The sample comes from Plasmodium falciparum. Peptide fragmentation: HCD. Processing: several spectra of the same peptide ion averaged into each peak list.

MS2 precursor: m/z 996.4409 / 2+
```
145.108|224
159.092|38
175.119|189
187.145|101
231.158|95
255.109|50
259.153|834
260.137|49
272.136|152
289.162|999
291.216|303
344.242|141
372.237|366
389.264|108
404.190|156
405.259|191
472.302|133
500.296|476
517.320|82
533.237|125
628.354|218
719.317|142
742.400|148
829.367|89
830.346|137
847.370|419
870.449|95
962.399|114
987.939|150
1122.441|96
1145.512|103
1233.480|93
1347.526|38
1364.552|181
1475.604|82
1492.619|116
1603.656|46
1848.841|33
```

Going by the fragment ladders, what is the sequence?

The precursor m/z of 996.4409 at charge 2+ translates to a neutral mass of 1990.867 Da.

y fragments, read from the C-terminus, starting with one water and one proton (19.018):
y1 175.119: +156.101 = R
y2 289.162: +114.043 = N
y3 404.190: +115.028 = D
y4 533.237: +129.047 = E
y5 719.317: +186.080 = W
y6 847.370: +128.053 = Q
y7 962.399: +115.029 = D
MH+ - last y ion: 1029.48 = an unassigned stretch

We read the b series from the N-terminus, starting from a proton (1.007):
b1 259.153: +258.146 = N with the terminal +144.10
b2 372.237: +113.084 = L/I
b3 500.296: +128.059 = Q
b4 628.354: +128.058 = Q
b5 742.400: +114.046 = N
b6 870.449: +128.049 = Q
b ion 1145.512: +275.063 = an unassigned stretch

Between the cleavages of b 870.449 and y 962.399, by the precursor mass: 160.03 = a gap that fits C + G (order open)

Putting the steps together: [iTRAQ4plex]-NLQQNQ<gap 160.03>DQWEDNR. This is not a full sequence. Any L could be I.

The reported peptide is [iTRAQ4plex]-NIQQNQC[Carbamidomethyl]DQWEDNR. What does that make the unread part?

C[Carbamidomethyl] weighs 160.031, for the gap of 160.03.
Whole peptide: calculated 1990.867 Da, measured 1990.867.

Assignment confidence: 99%
Peak annotations:
* 145.108 = whole tag
* 159.092 = Imm-W
* 175.119 = y1+
* 231.158 = a1+
* 259.153 = b1+
* 272.136 = y2-NH3+
* 289.162 = y2+
* 344.242 = a2+
* 372.237 = b2+
* 404.190 = y3+
* 472.302 = a3+
* 500.296 = b3+
* 533.237 = y4+
* 628.354 = b4+
* 719.317 = y5+
* 742.400 = b5+
* 829.367 = y6-H2O+
* 830.346 = y6-NH3+
* 847.370 = y6+
* 870.449 = b6+
* 962.399 = y7+
* 987.939 = p-NH3++
* 1145.512 = b8+